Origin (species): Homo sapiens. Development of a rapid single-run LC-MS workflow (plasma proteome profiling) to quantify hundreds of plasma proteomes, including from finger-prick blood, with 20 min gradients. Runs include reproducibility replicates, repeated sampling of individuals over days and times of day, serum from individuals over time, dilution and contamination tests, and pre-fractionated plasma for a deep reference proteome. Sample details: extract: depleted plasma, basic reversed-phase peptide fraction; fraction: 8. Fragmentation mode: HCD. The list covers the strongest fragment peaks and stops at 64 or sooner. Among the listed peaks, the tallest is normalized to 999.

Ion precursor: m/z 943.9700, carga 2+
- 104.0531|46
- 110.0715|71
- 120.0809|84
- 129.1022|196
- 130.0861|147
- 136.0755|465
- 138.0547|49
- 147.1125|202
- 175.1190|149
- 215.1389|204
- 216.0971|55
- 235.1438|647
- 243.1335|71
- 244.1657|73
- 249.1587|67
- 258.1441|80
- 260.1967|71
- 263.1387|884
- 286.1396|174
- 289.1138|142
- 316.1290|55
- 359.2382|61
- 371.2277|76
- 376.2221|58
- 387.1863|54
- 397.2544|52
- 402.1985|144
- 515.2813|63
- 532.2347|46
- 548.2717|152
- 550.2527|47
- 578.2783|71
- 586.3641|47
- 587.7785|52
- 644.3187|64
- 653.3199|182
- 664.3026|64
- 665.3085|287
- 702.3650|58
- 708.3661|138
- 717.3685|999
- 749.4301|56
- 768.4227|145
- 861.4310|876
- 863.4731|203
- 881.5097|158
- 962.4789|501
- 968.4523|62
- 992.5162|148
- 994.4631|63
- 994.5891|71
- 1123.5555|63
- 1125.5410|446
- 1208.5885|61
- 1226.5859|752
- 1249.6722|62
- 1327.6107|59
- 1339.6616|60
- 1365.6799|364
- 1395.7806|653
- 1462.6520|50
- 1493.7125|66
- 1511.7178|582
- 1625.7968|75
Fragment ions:
* 129.1022 = y1-18
* 130.0861 = y1-17
* 136.0755 = immonium Y
* 147.1125 = y1
* 215.1389 = internal IT
* 216.0971 = internal TN
* 235.1438 = a2
* 258.1441 = y2-18
* 263.1387 = b2
* 286.1396 = internal IN[Deamidated]G
* 376.2221 = b3
* 387.1863 = internal N[Deamidated]GIT
* 548.2717 = b5
* 578.2783 = y5
* 665.3085 = y6
* 861.4310 = y8
* 962.4789 = y9
* 1123.5555 = b10
* 1125.5410 = y10
* 1226.5859 = y11
* 1339.6616 = y12
* 1493.7125 = y14-18
* 1511.7178 = y14
Assignment: VYIN[Deamidated]GITYTPVSSTNEK, near certain, 99%
Formula: C84H131N19O30
Error: -2.9 ppm
Explained intensity: 57%
Protein: Alpha-2-macroglobulin (A2M, P01023)